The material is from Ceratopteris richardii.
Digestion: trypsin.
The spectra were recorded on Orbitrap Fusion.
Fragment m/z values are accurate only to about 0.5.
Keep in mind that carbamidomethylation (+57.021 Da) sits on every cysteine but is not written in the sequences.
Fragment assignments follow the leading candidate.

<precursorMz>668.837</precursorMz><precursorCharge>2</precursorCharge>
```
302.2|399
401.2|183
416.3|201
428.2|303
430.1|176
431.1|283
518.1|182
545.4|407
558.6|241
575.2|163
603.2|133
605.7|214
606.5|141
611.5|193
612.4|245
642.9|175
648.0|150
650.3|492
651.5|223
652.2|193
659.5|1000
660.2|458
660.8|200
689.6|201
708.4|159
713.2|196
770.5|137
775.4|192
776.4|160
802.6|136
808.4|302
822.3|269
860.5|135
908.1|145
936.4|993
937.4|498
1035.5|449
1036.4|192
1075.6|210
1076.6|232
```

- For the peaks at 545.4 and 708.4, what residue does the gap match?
  Peak-to-peak difference 163.0; matches tyrosine (Y), residue mass 163.1.

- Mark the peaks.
  416.3 y3 +QIR; 545.4 y4 +E; 708.4 y5 +Y; 822.3 y6 +N; 936.4 y7 +N; 1035.5 y8 +V; 302.2 b3 +MGI; 401.2 b4 +V; 612.4 b6-NH3; 775.4 b7-NH3; 659.5 p-H2O++; 937.4 y7 isotope; 1036.4 y8 isotope

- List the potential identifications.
  - MGIVNNYEQIR (99%)

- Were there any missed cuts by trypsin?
  Missed cleavages: none.

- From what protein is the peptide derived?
  Ubiquitin-like modifier-activating enzyme 5 (KP509_39G030100, A0A8T2Q045), residues 73 to 83.

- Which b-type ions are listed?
  b3 and b4.